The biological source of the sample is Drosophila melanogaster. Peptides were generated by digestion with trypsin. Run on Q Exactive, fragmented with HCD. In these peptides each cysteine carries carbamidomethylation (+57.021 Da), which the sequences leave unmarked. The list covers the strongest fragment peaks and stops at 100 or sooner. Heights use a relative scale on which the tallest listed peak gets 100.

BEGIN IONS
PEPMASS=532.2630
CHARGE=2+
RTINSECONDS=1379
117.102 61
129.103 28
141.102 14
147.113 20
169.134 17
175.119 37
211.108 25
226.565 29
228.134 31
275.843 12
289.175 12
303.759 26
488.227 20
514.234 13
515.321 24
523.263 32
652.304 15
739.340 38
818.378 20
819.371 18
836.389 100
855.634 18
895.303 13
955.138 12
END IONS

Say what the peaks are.
ion	m/z
y1	175.119
y4	523.263
y5	652.304
y6	739.340
y7	836.389
b2	228.134
y7-H2O	818.378
y7-NH3	819.371
b2-NH3	211.108

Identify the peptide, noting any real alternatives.
#1 VQPSESFNR - very strong, 99%

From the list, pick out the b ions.
b2.

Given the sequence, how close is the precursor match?
+1.9 ppm, based on a calculated m/z of 532.2620.